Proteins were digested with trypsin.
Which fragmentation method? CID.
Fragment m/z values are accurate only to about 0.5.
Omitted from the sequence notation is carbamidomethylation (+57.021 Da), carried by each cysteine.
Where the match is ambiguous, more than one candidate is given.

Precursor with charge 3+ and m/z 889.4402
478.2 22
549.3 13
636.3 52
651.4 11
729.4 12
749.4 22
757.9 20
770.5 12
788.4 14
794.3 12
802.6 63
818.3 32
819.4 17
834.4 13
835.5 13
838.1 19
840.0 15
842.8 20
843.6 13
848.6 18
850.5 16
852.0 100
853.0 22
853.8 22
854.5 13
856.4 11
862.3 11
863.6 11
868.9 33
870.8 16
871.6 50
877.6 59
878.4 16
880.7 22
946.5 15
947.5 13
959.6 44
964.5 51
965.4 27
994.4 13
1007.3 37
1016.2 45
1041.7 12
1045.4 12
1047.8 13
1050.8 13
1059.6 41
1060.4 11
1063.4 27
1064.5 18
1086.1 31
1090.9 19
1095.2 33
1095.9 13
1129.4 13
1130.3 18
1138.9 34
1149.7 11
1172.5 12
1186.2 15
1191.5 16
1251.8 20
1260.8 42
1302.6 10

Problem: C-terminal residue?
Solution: K, that is, lysine.

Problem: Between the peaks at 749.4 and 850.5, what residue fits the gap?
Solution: The observed gap, 101.1, agrees with the residue mass of threonine (T), 101.0.

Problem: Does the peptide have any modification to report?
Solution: No.

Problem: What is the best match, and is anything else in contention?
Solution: FEALAAHDAFVESSGAVNTISASLMK [0.99]

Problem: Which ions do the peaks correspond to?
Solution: {"852.0": "b17²⁺", "802.6": "b16²⁺", "636.3": "y6", "964.5": "y9", "1016.2": "b20²⁺", "959.6": "b19²⁺", "1260.8": "b25²⁺", "1059.6": "b21²⁺", "1138.9": "b23²⁺", "1095.2": "b22²⁺", "1086.1": "b22-H2O²⁺", "1063.4": "y10", "965.4": "y9 iso1", "478.2": "y4", "749.4": "y7", "757.9": "b15-H2O²⁺", "1064.5": "y10 iso1", "850.5": "y8", "1191.5": "y12", "1186.2": "b24-H2O²⁺", "549.3": "y5", "729.4": "b14-H2O²⁺", "1172.5": "b11", "651.4": "b12²⁺"}

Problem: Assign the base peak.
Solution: mz=852.0; ion=b17²⁺; description=the first 17 residues (FEALAAHDAFVESSGAV), charge 2+

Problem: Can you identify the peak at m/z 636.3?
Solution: m/z 636.3 is due to y6, that is, the last 6 residues (SASLMK), charge 1+.

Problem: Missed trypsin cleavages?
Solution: Missed cleavages: none.

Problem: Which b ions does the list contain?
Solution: b11, b12, b16, b17, b19, b20, b21, b22, b23 and b25.